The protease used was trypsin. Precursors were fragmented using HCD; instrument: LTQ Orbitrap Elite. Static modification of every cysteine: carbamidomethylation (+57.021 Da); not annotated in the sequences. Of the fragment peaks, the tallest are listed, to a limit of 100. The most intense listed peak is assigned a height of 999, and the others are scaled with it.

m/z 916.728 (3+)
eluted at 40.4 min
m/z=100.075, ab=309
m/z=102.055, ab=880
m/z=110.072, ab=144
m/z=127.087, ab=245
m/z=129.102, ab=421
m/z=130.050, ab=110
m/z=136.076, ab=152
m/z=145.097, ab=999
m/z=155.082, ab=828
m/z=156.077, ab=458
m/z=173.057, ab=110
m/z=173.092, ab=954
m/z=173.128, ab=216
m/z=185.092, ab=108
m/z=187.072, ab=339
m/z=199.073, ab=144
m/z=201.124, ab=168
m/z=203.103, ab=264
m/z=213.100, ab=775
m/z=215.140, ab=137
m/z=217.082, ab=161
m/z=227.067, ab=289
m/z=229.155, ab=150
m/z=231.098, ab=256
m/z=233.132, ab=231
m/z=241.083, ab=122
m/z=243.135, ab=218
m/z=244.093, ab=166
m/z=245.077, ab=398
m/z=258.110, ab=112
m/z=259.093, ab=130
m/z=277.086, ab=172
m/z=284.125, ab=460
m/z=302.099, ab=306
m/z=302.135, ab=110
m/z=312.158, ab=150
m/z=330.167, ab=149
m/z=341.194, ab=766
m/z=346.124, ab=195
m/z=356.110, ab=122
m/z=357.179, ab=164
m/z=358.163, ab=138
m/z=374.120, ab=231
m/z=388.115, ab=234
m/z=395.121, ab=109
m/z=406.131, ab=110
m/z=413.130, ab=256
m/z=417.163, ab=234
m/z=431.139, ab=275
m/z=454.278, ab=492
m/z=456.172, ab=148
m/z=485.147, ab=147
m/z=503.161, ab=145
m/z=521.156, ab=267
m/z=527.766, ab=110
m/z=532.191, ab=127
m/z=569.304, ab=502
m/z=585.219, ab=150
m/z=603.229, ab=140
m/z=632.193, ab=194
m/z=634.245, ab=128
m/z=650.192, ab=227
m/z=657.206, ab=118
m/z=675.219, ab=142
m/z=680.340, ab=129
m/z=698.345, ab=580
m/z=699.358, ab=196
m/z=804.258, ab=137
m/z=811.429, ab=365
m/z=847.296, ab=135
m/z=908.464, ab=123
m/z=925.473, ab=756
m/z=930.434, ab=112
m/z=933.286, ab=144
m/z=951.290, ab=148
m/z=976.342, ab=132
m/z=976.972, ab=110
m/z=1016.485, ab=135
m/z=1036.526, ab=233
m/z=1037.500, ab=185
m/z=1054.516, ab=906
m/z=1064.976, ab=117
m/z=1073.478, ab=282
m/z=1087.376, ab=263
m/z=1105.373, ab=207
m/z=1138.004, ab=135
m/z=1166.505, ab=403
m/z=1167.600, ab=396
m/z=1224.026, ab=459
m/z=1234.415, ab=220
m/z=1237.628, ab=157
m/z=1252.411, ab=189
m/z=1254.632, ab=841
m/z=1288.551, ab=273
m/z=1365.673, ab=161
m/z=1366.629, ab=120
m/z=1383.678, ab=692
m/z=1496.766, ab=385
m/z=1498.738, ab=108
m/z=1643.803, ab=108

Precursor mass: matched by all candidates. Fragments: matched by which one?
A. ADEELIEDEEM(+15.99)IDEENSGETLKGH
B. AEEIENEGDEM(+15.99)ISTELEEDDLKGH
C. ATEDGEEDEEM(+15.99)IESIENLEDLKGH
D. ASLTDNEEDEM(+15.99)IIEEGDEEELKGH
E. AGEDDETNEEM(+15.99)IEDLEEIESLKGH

Answer: C

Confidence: very strong
Assigned peaks: 102.055 immonium E, 110.072 immonium H, 145.097 a2+, 155.082 b2-H2O+, 156.077 y1+, 173.057 DG internal, 173.092 b2+, 173.128 SI-CO internal, 187.072 GE internal, 199.073 ES-H2O internal, 201.124 SI internal, 203.103 TE-CO internal, 213.100 y2+, 215.140 IE-CO internal, 217.082 ES internal, 227.067 ED-H2O internal, 231.098 TE internal, 241.083 EE-H2O internal, 243.135 IE internal, 244.093 EN internal, 245.077 ED internal, 259.093 EE internal, 277.086 EM(+15.99) internal, 284.125 b3-H2O+, 302.099 EDG internal, 302.135 b3+, 312.158 IES-H2O internal, 330.167 IES internal, 341.194 y3+, 346.124 TED internal, 356.110 EED-H2O internal, 357.179 IEN internal, 358.163 LED internal, 374.120 EED internal, 388.115 EEM(+15.99)-H2O internal, 406.131 EEM(+15.99) internal, 417.163 b4+, 431.139 EDGE internal, 454.278 y4+, 456.172 b5-H2O+, 503.161 EEDE internal, 521.156 DEEM(+15.99) internal, 527.766 y9++, 569.304 y5+, 585.219 b6-H2O+, 603.229 b6+, 680.340 y6-H2O+, 698.345 y6+, 811.429 y7+, 847.296 b8+, 925.473 y8+, 976.342 b9+, 1037.500 y9-NH3+, 1054.516 y9+, 1064.976 y18-NH3++, 1073.478 y18++, 1087.376 b10-H2O+, 1105.373 b10+, 1138.004 y19++, 1166.505 y20++, 1167.600 y10+, 1224.026 y21++, 1234.415 b11-H2O+, 1252.411 b11+, 1254.632 y11+, 1288.551 y22++, 1365.673 y12-H2O+, 1383.678 y12+, 1496.766 y13+, 1643.803 y14+